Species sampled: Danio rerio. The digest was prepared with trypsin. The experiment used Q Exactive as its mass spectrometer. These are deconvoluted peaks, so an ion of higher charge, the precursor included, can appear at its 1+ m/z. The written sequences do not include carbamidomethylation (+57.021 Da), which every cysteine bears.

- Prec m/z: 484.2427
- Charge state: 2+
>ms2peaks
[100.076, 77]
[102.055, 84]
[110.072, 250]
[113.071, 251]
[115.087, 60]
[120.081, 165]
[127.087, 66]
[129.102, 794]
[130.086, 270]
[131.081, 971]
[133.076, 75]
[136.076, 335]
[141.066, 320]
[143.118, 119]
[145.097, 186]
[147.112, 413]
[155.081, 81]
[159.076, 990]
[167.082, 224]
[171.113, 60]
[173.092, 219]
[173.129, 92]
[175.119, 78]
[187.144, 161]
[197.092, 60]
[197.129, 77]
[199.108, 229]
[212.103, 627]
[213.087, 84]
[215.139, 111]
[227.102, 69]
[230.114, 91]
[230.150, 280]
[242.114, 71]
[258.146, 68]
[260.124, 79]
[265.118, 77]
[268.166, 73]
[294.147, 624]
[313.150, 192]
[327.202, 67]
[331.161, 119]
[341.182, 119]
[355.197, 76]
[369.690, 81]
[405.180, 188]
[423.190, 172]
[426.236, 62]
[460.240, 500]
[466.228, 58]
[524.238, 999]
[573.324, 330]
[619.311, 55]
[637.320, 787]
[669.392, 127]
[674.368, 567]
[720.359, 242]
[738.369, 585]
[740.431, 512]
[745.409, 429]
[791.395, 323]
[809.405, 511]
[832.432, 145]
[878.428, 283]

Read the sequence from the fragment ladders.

Neutral precursor mass: 966.471 Da, from m/z 484.2427 at charge 2+.

y ions: C-terminus first, starting mass water plus a proton (19.018):
y1 147.112: +128.094 = K
y2 294.147: +147.035 = M(+15.99)
y3 423.190: +129.043 = E
y4 524.238: +101.048 = T
y5 637.320: +113.082 = L/I
y6 738.369: +101.049 = T
y7 809.405: +71.036 = A
Intact peptide (MH+) less the final y ion: 158.07 = maybe A + S, or G + T; order not shown

b-ion ladder, read starting at the N-terminus, from a single proton (1.007):
b2 159.076: +158.069 = maybe A + S, or G + T; order not shown
b3 230.114: +71.038 = A
b4 331.161: +101.047 = T

So far the sequence reads (158.069 Da)ATLTEM[+15.9949]K, with masses in place of the unread parts. Read L as L or I.

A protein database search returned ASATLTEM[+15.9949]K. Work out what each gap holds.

Gap 158.069 -> AS (158.069)
Total: 966.469 Da calculated, 966.471 Da from the precursor.

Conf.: 99%
Fragment ions: 102.055 (Imm-E) | 129.102 (y1-H2O+) | 130.086 (y1-NH3+) | 131.081 (a2+) | 141.066 (b2-H2O+) | 145.097 (AT-CO internal) | 147.112 (y1+) | 155.081 (AT-H2O internal) | 159.076 (b2+) | 173.092 (AT internal) | 187.144 (TL-CO internal) | 197.129 (TL-H2O internal) | 212.103 (b3-H2O+) | 215.139 (TL internal) | 230.114 (b3+) | 230.150 (y2-CH4SO+) | 242.114 (SAT-H2O internal) | 260.124 (SAT internal) | 294.147 (y2+) | 313.150 (b4-H2O+) | 331.161 (b4+) | 369.690 (y6++) | 405.180 (y3-H2O+) | 423.190 (y3+) | 426.236 (b5-H2O+) | 460.240 (y4-CH4SO+) | 524.238 (y4+) | 573.324 (y5-CH4SO+) | 619.311 (y5-H2O+) | 637.320 (y5+) | 674.368 (y6-CH4SO+) | 720.359 (y6-H2O+) | 738.369 (y6+) | 745.409 (y7-CH4SO+) | 791.395 (y7-H2O+) | 809.405 (y7+) | 878.428 (y8-H2O+)